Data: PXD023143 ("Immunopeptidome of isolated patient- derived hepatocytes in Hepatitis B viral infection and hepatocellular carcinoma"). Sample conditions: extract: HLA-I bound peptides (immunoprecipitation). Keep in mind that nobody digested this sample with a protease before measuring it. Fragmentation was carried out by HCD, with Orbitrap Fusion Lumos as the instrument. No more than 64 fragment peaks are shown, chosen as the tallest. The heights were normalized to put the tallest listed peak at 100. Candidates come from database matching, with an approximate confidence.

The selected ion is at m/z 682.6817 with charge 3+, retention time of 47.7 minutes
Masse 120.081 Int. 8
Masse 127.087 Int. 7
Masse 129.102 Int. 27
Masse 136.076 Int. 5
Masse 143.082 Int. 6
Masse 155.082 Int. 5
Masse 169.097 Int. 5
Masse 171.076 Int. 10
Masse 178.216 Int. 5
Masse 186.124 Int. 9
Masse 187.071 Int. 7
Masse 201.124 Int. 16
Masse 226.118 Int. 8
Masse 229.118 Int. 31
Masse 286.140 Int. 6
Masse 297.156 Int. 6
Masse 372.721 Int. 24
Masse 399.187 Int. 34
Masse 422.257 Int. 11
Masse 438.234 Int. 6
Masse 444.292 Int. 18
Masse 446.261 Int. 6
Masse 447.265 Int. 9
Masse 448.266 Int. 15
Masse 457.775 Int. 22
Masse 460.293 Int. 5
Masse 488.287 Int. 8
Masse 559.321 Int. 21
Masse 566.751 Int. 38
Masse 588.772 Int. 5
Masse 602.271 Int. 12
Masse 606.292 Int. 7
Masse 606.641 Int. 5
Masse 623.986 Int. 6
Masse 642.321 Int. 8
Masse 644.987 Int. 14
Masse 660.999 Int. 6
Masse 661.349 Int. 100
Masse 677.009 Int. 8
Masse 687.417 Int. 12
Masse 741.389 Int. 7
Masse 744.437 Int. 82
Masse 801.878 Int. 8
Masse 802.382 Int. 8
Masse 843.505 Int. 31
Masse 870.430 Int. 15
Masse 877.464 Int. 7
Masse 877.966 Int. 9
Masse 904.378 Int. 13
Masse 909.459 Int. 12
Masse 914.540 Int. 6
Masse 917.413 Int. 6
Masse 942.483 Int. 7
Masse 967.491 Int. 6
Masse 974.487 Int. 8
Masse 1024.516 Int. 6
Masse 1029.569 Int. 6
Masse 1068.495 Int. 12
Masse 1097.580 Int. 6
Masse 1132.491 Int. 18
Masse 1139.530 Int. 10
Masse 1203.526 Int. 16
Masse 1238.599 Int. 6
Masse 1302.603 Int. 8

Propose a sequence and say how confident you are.
VEGAREVEM[Oxidation]DAVGKDGRVI (0.99)

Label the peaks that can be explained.
p-CH4SO+++ at 661.35 | y7 at 744.44 | b10++ at 566.75 | b2 at 229.12 | y8 at 843.51 | y7++ at 372.72 | y9++ at 457.78 | y5 at 559.32 | b10 at 1132.49 | y4 at 444.29 | a2 at 201.12 | b11 at 1203.53 | b8 at 870.43 | y17++ at 909.46 | b11++ at 602.27 | y6 at 687.42 | b10-CH4SO at 1068.50 | y8++ at 422.26 | b11-CH4SO at 1139.53 | int. GK at 186.12 | y17-CH4SO++ isotope at 877.97 | b12 at 1302.60 | b15++ isotope at 802.38 | p-NH3+++ at 677.01 | b6 at 642.32 | b15++ at 801.88 | int. EG at 187.07 | y17-CH4SO++ at 877.46 | b7 at 741.39 | b3 at 286.14 | y9 at 914.54 | y10 at 1029.57 | b12-CH4SO at 1238.60 | y17+++ at 606.64